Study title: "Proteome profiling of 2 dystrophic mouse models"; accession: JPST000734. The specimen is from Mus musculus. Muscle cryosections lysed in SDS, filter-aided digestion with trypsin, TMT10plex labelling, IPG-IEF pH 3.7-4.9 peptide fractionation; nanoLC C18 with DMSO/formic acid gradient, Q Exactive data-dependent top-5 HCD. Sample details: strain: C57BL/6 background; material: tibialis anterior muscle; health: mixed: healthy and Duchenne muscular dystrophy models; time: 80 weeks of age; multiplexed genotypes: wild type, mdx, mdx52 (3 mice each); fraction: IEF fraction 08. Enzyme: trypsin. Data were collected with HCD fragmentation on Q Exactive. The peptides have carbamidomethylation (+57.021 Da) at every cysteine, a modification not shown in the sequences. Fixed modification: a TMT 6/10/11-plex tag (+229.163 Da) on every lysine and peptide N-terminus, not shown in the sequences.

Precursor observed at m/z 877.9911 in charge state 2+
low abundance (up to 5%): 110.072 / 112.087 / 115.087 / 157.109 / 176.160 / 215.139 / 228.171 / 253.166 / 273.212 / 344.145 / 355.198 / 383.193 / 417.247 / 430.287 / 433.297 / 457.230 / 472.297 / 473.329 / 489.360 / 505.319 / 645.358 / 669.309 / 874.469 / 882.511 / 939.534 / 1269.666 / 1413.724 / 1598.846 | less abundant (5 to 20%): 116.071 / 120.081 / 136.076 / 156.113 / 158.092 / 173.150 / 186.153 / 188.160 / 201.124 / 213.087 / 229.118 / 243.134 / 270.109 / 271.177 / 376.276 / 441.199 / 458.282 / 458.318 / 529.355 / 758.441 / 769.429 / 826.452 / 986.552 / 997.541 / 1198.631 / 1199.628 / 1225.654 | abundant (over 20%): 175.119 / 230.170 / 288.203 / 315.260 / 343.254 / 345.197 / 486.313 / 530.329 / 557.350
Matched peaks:
m/z 175.119: y_1
m/z 288.203: y_2
m/z 417.247: y_3
m/z 530.329: y_4
m/z 645.358: y_5
m/z 758.441: y_6
m/z 986.552: y_8
m/z 1198.631: y_10
m/z 1269.666: y_11
m/z 343.254: b_1
m/z 486.313: b_2
m/z 557.350: b_3
m/z 769.429: b_5
m/z 882.511: b_6
m/z 997.541: b_7
m/z 1225.654: b_9
m/z 157.109: y_1-H2O
m/z 158.092: y_1-NH3
m/z 271.177: y_2-NH3
m/z 315.260: a_1
m/z 458.318: a_2
m/z 529.355: a_3
m/z 201.124: internal-DI-CO
m/z 213.087: internal-PD
m/z 215.139: internal-LE-CO
m/z 229.118: internal-DI
m/z 243.134: internal-LE
m/z 344.145: internal-DID
m/z 441.199: internal-PDID
m/z 457.230: internal-DIDL
m/z 669.309: internal-PDIDLD
m/z 112.087: R-NH3 immonium
m/z 230.170: whole tag
m/z 1199.628: y_10 iso1
Best match: LE[Methyl]APDIDLDLELR 0.90
Formula: C75[13C]4H132N17[15N]O26; Precursor error: +0.7 ppm; Share of listed intensity explained: 79%; Observed mass: 1753.968 Da